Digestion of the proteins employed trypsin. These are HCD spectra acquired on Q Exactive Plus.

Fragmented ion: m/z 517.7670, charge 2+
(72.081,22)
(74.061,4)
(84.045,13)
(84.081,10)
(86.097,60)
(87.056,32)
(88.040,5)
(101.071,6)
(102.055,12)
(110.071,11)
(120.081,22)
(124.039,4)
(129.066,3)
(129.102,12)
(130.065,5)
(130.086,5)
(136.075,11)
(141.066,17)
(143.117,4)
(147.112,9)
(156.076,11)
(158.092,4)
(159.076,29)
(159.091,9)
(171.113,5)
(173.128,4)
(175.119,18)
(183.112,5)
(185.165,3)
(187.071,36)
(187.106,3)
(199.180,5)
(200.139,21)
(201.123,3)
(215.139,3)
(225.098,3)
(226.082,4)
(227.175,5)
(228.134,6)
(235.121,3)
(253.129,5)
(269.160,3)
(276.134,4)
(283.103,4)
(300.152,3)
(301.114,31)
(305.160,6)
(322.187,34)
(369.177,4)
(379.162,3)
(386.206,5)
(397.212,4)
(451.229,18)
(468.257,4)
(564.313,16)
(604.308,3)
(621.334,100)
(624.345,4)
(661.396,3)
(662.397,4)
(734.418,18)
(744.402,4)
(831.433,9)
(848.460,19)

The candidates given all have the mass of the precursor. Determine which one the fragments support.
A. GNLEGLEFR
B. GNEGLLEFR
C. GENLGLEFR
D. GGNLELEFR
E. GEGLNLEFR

Pick C, GENLGLEFR.

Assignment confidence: 99%
Identified fragments: 175.119 is y1, 322.187 is y2, 451.229 is y3, 564.313 is y4, 621.334 is y5, 734.418 is y6, 848.460 is y7, 187.071 is b2, 301.114 is b3, 158.092 is y1-NH3, 305.160 is y2-NH3, 604.308 is y5-NH3, 831.433 is y7-NH3, 283.103 is b3-H2O, 159.076 is a2, 143.117 is int(LG-CO), 171.113 is int(LG), 200.139 is int(NL-CO), 228.134 is int(NL), 300.152 is int(GLE), 84.045 is immonium E-H2O, 86.097 is immonium L/I, 87.056 is immonium N, 102.055 is immonium E, 120.081 is immonium F